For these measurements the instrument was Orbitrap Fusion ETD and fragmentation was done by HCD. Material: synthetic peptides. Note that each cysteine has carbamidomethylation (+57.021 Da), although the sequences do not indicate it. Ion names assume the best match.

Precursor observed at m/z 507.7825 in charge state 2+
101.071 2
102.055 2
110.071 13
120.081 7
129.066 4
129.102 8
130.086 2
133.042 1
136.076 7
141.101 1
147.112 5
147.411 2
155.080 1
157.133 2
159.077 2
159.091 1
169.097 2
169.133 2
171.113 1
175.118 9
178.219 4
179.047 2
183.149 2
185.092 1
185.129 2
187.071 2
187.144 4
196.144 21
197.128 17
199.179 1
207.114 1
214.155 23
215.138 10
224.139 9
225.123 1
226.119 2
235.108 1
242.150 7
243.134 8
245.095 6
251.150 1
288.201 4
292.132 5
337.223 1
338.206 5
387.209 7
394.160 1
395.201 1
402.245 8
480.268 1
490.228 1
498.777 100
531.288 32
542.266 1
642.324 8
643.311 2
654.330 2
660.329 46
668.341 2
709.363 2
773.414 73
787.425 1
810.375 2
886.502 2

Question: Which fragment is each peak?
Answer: 175.12 y1 +R, 288.20 y2 +I, 402.25 y3 +N, 531.29 y4 +E, 660.33 y5 +E, 773.41 y6 +L, 387.21 y6²⁺, 886.50 y7 +I, 242.15 b2 +QI, 642.32 y5-H2O, 643.31 y5-NH3, 224.14 b2-H2O, 225.12 b2-NH3, 337.22 b3-H2O, 338.21 b3-NH3, 101.07 a1, 214.16 a2, 498.78 p-H2O²⁺, 215.14 LE-CO internal, 243.13 LE internal, 102.06 E immonium

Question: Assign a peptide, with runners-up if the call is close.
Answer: {"QILEENIR": "99%"}

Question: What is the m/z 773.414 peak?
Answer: The ion y6 accounts for m/z 773.414: the last 6 residues (LEENIR), charge 1+.

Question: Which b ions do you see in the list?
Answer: b2.

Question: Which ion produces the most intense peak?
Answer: mz=498.777; ion=p-H2O²⁺; description=the whole peptide after loss of water